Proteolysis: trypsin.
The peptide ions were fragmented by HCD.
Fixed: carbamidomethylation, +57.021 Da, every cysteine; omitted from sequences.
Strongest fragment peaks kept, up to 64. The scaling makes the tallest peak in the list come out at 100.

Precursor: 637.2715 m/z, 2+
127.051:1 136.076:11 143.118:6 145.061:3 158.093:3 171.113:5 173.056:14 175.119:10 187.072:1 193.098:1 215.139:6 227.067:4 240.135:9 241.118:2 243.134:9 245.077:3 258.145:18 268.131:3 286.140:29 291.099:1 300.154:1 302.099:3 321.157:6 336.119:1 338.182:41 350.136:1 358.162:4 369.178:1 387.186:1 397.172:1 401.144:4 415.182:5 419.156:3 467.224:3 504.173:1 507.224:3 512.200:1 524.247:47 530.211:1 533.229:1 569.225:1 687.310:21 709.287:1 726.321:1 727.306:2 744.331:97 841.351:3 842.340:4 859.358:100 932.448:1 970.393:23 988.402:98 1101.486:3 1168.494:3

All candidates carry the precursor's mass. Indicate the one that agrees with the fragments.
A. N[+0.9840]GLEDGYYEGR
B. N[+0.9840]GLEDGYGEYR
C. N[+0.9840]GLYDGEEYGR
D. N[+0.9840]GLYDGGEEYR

N[+0.9840]GLEDGYGEYR (B). b and y ions matched: 11 for A, 13 for B, 6 for C and 7 for D.

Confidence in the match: very high
Peak annotations:
mz,ion
136.076,immonium Y
143.118,int GL-CO
145.061,a_2
158.093,y_1-NH3
171.113,int GL
173.056,b_2
175.119,y_1
187.072,int GE
215.139,int LE-CO
227.067,int ED-H2O
243.134,int LE
245.077,int ED
258.145,a_3
268.131,b_3-H2O
286.140,b_3
300.154,int GLE
302.099,int EDG
321.157,y_2-NH3
336.119,int DGY
338.182,y_2
350.136,int YGE
358.162,int LED
387.186,a_4
397.172,b_4-H2O
415.182,b_4
467.224,y_3
507.224,y_4-NH3
512.200,b_5-H2O
524.247,y_4
530.211,b_5
569.225,b_6-H2O
687.310,y_5
726.321,y_6-H2O
727.306,y_6-NH3
744.331,y_6
841.351,y_7-H2O
842.340,y_7-NH3
859.358,y_7
970.393,y_8-H2O
988.402,y_8
1101.486,y_9